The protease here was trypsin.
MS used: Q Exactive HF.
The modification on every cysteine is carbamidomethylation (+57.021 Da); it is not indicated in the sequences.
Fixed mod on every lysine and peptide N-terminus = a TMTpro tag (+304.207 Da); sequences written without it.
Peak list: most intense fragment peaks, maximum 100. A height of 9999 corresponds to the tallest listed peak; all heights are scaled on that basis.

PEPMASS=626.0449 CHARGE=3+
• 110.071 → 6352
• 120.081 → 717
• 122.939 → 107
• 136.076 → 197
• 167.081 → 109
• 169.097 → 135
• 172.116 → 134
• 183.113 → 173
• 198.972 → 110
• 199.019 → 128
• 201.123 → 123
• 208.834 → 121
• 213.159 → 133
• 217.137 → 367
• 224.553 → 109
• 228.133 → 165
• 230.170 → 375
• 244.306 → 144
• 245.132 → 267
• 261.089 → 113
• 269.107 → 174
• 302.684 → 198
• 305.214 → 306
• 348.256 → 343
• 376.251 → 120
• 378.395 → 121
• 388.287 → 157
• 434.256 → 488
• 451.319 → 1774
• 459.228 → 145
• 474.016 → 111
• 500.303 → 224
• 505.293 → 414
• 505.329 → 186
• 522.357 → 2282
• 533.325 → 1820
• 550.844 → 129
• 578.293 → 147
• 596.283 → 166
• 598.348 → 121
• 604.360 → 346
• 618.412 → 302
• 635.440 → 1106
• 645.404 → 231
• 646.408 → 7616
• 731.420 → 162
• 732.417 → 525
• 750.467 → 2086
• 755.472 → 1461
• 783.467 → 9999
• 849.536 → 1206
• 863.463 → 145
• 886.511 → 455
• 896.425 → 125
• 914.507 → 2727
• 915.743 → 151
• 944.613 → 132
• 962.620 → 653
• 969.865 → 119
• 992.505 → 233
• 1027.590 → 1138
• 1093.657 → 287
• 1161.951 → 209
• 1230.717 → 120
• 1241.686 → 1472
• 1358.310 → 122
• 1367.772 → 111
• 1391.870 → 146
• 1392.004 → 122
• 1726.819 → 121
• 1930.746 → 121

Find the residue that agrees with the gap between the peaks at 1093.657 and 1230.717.
The gap comes to 137.060. The residue that fits is histidine (H), residue mass 137.059.

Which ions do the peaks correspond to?
451.319 y1, 522.357 y2, 635.440 y3, 750.467 y4, 849.536 y5, 962.620 y6, 1093.657 y7, 1230.717 y8, 434.256 b1, 533.325 b2, 646.408 b3, 783.467 b4, 914.507 b5, 1027.590 b6, 1241.686 b8, 944.613 y6-H2O, 505.293 b6-H2O++, 505.329 a2, 618.412 a3, 755.472 a4, 886.511 a5, 213.159 internal-VL, 217.137 internal-ML-CO, 245.132 internal-ML, 269.107 internal-HM, 459.228 internal-MLVD, 110.071 Imm-H, 305.214 whole tag

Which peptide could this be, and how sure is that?
#1 EVLHMLVDLAK, almost certain, 99%

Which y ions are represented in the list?
y1, y2, y3, y4, y5, y6, y7 and y8.